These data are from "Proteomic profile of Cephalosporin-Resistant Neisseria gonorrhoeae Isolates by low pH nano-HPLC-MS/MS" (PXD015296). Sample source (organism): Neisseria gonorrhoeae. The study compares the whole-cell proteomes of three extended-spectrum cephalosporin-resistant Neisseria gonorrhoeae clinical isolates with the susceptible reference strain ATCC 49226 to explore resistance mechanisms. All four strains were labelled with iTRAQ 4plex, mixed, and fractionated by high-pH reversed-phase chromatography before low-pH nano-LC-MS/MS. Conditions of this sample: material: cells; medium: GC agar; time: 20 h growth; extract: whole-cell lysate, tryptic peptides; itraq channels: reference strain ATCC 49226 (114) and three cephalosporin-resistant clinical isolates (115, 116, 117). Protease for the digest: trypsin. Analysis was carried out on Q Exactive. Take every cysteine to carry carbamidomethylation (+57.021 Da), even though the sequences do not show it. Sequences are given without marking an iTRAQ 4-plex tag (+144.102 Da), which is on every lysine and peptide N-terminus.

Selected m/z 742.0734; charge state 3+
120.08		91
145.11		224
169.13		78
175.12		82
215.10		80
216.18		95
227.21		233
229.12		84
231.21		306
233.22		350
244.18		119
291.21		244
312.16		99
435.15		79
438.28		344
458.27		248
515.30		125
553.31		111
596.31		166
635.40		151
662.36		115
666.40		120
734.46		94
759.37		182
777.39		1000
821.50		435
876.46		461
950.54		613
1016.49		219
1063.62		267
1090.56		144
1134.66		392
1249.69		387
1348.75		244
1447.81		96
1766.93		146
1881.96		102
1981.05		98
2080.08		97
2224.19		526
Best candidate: VVDGFDVVDAIESVSTKR - 0.99
Calculated mass: 2223.1990 Da; Error: -0.3 ppm; Bond coverage: 15 of 17; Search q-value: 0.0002; Order not fixed by the main ion series: S15-K17
Ions assigned:
120.08	imm F
145.11	cleaved tag
175.12	y1
215.10	int. VD
216.18	a1
244.18	b1
435.15	int. DGFD
458.27	b3
515.30	b4
635.40	y4
662.36	b5
734.46	y5
777.39	b6
821.50	y6
876.46	b7
950.54	y7
1063.62	y8
1090.56	b9
1134.66	y9
1249.69	y10
1348.75	y11
1447.81	y12
1766.93	y15
1881.96	y16
1981.05	y17
Another precursor seems to contribute: WHQYWAPVDEVIDFK (3+, m/z 741.05): y1 291.21, y2 438.28, y3 553.31, b3 596.31, y4 666.40, b4 759.37, b6 1016.49